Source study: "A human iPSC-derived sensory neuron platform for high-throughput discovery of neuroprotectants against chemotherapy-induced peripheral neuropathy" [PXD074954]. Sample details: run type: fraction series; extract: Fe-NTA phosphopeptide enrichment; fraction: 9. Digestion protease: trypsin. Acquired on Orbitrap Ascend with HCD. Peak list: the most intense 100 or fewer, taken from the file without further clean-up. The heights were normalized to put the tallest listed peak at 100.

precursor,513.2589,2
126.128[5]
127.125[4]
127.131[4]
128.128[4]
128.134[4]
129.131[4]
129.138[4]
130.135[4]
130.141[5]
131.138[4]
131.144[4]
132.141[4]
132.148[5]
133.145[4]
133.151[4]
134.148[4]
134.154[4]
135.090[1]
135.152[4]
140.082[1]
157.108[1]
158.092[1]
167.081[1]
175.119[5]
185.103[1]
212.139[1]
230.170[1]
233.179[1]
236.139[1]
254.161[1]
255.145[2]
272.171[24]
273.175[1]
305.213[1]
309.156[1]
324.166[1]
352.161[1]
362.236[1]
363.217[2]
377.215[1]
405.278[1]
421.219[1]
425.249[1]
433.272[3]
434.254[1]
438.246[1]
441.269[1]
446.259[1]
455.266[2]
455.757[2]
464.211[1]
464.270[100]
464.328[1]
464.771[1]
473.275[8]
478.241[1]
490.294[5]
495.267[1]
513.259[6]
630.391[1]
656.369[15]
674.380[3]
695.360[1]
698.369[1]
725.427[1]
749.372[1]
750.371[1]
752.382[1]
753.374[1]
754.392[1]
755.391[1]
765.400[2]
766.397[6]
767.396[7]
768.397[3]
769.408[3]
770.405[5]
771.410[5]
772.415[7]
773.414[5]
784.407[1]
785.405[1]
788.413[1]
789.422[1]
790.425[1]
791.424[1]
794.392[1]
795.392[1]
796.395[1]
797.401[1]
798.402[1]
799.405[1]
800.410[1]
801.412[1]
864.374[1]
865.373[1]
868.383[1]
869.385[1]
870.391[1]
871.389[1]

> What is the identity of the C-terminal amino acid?
Arginine, symbol R.

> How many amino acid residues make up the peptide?
7 residues long.

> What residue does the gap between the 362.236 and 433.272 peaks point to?
The gap is 71.036, which matches alanine (A), residue mass 71.037.

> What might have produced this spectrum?
[TMTpro]-GAGPS[Phospho]PR
Match probability: 99%
Other candidates: nothing close

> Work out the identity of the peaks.
y1: 175.119
y2: 272.171
b1: 362.236
b2: 433.272
b3: 490.294
y1-18: 157.108
y1-17: 158.092
y2-18: 254.161
y2-17: 255.145
y4-98: 438.246
y5-98: 495.267
b5-98: 656.369
a2: 405.278
precursor-98^2: 464.270
precursor^2: 513.259
tag ion: 305.213
reporter ion: 126.128
reporter ion: 127.125
reporter ion: 127.131
reporter ion: 128.128
reporter ion: 128.134
reporter ion: 129.131
reporter ion: 129.138
reporter ion: 130.135
reporter ion: 130.141
reporter ion: 131.138
reporter ion: 131.144
reporter ion: 132.141
reporter ion: 132.148
reporter ion: 133.145
reporter ion: 133.151
reporter ion: 134.148
reporter ion: 134.154
reporter ion: 135.152
y2 isotope: 273.175
precursor-98^2 isotope: 464.771